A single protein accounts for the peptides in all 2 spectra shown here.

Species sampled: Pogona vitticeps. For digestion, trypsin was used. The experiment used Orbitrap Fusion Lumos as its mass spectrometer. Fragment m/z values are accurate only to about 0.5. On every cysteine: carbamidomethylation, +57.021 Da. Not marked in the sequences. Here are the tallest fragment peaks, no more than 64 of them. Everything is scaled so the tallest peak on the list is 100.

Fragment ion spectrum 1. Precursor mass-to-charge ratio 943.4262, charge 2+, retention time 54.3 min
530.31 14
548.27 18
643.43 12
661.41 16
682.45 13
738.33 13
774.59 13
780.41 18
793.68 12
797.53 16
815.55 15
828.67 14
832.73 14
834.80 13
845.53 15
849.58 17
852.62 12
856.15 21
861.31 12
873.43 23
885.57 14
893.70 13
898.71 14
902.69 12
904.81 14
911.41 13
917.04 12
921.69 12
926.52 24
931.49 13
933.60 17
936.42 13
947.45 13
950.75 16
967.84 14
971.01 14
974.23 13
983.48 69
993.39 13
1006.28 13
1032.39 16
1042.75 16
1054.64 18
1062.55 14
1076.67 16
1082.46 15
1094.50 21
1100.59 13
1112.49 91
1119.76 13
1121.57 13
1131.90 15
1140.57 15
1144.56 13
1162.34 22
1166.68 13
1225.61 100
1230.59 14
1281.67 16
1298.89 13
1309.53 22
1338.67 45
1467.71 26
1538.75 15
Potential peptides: {"MSEAEIIEGEDSAYSVR": "99%"}
Ion assignments: 530.31: b5-H2O+; 548.27: b5+; 661.41: b6+; 682.45: y6+; 780.41: y7-NH3+; 797.53: y7+; 926.52: y8+; 983.48: y9+; 1094.50: y10-H2O+; 1112.49: y10+; 1225.61: y11+; 1338.67: y12+; 1467.71: y13+; 1538.75: y14+

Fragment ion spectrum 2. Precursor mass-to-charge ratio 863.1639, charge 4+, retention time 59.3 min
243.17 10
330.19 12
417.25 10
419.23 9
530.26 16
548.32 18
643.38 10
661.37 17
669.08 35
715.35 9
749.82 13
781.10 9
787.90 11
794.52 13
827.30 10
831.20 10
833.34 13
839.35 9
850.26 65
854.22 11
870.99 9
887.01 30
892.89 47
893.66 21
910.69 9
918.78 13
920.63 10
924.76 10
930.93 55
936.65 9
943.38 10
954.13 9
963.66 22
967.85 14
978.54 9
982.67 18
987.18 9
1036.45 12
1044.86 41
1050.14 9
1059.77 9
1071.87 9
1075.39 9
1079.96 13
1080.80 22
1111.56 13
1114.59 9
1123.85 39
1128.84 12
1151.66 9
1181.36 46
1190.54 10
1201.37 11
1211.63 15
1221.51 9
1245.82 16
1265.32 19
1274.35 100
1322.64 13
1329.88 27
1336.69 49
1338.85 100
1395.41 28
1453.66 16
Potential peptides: {"MSEAEIIEGEDSAYSVRFVPQEMGPHTVNVK": "99%"}
Ion assignments: 330.19: b3-H2O+; 419.23: b4+; 530.26: b5-H2O+; 548.32: b5+; 643.38: b6-H2O+; 661.37: b6+; 669.08: y12++; 794.52: y7+; 892.89: y24+++; 930.93: y25+++; 982.67: y9+; 1044.86: y18++; 1111.56: y10+; 1123.85: y20++; 1181.36: y21++; 1245.82: y22++; 1274.35: y23++; 1329.88: y24-H2O++; 1336.69: y12+; 1338.85: y24++; 1395.41: y25++

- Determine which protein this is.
  Filamin-C isoform X1 (FLNC, A0ABM5GLI9).